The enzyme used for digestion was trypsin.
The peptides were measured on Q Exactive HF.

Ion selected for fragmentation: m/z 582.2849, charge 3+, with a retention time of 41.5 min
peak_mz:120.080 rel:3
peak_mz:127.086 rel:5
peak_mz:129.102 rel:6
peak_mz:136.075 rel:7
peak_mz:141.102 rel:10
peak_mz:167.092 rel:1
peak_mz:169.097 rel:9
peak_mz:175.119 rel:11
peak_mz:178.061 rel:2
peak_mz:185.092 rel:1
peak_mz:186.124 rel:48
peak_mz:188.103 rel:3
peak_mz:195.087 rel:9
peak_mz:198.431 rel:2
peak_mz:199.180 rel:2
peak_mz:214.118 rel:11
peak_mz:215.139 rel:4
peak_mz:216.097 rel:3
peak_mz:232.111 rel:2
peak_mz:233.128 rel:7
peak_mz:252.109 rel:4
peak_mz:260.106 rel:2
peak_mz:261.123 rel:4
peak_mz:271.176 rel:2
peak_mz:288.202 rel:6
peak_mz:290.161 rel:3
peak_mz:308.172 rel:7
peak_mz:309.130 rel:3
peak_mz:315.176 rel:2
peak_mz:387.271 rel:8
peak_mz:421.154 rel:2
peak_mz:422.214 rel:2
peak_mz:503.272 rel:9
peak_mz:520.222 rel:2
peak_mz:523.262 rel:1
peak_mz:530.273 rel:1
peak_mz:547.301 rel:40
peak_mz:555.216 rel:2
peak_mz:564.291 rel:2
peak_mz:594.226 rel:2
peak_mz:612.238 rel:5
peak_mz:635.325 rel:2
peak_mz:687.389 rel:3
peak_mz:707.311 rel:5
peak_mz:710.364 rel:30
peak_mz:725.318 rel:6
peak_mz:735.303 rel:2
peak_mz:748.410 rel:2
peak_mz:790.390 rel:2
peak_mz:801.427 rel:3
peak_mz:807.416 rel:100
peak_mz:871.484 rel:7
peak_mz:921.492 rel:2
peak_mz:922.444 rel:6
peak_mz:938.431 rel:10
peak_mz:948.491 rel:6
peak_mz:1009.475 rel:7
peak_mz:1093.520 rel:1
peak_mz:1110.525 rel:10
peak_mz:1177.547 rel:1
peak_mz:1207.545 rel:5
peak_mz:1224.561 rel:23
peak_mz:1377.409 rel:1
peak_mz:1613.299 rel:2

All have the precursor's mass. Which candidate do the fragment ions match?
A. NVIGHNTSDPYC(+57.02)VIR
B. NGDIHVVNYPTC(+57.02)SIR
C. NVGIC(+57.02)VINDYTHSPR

(A)
Matches (b and y ions) = 13 for A, 2 for B and 2 for C.

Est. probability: 99%
Fragment matches: 136.075: Y immonium, 167.092: int(GH-CO), 175.119: y1, 186.124: a2, 188.103: int(NT-CO), 195.087: int(GH), 214.118: b2, 216.097: int(NT), 232.111: int(C(+57.02)V-CO), 233.128: int(PY-CO), 252.109: int(HN), 260.106: int(C(+57.02)V), 261.123: int(PY), 271.176: y2-NH3, 288.202: y2, 308.172: int(IGH), 309.130: int(GHN), 387.271: y3, 421.154: int(PYC(+57.02)), 422.214: int(IGHN), 503.272: b5-H2O, 520.222: int(PYC(+57.02)V), 530.273: y4-NH3, 547.301: y4, 635.325: b6, 710.364: y5, 790.390: y6-NH3, 807.416: y6, 922.444: y7, 938.431: b9, 1009.475: y8, 1110.525: y9, 1207.545: y10-NH3, 1224.561: y10